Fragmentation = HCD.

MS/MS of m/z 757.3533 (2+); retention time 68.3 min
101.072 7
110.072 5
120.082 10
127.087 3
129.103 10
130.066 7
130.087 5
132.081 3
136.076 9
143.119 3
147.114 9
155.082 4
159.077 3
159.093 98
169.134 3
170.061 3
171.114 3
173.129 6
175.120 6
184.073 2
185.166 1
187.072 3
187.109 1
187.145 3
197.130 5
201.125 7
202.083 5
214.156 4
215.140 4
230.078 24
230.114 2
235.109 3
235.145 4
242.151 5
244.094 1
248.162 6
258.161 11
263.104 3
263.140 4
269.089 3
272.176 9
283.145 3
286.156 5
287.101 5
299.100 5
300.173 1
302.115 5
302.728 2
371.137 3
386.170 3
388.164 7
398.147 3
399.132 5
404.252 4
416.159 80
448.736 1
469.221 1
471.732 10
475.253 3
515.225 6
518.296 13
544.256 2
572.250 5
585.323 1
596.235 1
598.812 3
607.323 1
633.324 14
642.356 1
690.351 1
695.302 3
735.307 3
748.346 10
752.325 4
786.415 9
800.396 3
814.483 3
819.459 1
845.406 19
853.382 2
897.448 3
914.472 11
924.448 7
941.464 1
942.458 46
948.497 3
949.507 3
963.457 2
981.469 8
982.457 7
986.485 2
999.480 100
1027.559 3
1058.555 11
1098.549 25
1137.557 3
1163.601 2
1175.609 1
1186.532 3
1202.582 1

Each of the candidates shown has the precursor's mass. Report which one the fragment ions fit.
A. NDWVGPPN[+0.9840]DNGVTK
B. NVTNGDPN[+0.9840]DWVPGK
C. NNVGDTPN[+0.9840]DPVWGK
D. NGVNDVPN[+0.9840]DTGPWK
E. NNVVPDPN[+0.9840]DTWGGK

NDWVGPPN[+0.9840]DNGVTK, listed as A.

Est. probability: 99%
Assignments:
  127.087 GP-CO internal
  129.103 y1-H2O
  130.087 y1-NH3
  147.114 y1
  155.082 GP internal
  159.093 imm. W
  173.129 VT-CO internal
  201.125 VT internal
  202.083 a2
  230.078 b2
  248.162 y2
  258.161 WV-CO internal
  286.156 WV internal
  287.101 DNG internal
  302.115 DW internal
  386.170 DNGV internal
  388.164 a3
  398.147 b3-H2O
  399.132 b3-NH3
  404.252 y4
  416.159 b3
  471.732 y9²⁺
  515.225 b4
  518.296 y5
  544.256 a5
  572.250 b5
  596.235 PPN[+0.9840]DNG internal
  633.324 y6
  748.346 y7
  845.406 y8
  924.448 y9-H2O
  942.458 y9
  981.469 y10-H2O
  982.457 y10-NH3
  999.480 y10
  1098.549 y11